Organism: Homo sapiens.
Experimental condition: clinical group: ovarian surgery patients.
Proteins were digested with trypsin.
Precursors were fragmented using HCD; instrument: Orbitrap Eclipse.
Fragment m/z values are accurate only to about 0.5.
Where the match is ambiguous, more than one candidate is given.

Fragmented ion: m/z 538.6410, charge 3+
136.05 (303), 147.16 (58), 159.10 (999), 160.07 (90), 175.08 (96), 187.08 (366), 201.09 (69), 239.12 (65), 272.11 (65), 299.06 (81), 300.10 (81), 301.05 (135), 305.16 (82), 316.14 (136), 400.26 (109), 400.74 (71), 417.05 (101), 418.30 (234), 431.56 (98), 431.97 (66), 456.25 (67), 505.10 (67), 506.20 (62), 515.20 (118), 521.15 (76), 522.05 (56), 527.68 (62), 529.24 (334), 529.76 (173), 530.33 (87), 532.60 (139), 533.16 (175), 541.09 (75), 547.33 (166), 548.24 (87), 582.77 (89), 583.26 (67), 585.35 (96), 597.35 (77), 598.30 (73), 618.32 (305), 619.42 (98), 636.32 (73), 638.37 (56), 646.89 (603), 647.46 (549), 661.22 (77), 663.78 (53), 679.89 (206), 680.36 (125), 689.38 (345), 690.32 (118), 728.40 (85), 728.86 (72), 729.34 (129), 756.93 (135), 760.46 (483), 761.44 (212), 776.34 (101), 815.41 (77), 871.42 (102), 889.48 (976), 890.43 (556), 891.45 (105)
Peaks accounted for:
175.08,y1
400.26,y7²⁺
515.20,y9²⁺
636.32,y11²⁺
679.89,y12²⁺
585.35,b5
815.41,b7
529.24,b10²⁺
663.78,b12²⁺
597.35,y5-NH3
239.12,b2-NH3
Peptide call: VRSLETENAGLRLR
Confidence: probable
Elemental formula: C67H120N24O22; Monoisotopic mass: 1612.9009 Da; Error: +0.2 ppm; Backbone bonds with an ion: 7 of 13; Taxon: Homo sapiens; Observed mass: 1612.901 Da; Stretches of unproven order: V1-R2, L4-E5, T6-E7, N8-G10, L11-R12